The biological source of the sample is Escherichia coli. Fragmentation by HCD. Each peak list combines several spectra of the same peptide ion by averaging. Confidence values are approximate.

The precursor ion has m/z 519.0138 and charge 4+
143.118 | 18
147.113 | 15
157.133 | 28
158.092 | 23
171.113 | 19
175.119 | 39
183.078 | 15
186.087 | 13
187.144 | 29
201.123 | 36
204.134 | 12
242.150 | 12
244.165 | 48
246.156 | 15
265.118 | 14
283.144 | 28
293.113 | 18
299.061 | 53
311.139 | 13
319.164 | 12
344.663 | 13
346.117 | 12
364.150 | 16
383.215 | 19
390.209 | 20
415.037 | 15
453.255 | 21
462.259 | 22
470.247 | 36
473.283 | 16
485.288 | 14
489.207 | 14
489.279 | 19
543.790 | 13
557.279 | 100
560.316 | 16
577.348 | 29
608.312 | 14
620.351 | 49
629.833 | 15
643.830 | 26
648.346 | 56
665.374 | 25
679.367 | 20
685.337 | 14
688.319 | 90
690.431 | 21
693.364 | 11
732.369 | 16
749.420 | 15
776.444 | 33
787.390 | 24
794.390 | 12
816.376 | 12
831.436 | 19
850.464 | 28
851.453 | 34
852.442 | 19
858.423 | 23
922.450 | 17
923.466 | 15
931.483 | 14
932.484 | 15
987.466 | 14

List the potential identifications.
GRLTGYKFYEAVMSSHAR
Assignment confidence: 99%
Other possibilities: none

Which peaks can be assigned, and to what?
y1: 175.12
y2: 246.16
y3: 383.22
y4: 470.25
y5: 557.28
y6: 688.32
y6++: 344.66
y7: 787.39
y8: 858.42
y9: 987.47
b5: 485.29
b6: 648.35
b7: 776.44
b8++: 462.26
b9++: 543.79
b10++: 608.31
b11++: 643.83
b12++: 693.36
y1-NH3: 158.09
b8-H2O++: 453.26
a6: 620.35
int AV-CO: 143.12
int AV: 171.11
int YE-CO: 265.12
int FY-CO: 283.14
int YE: 293.11
int FY: 311.14
int YEA: 364.15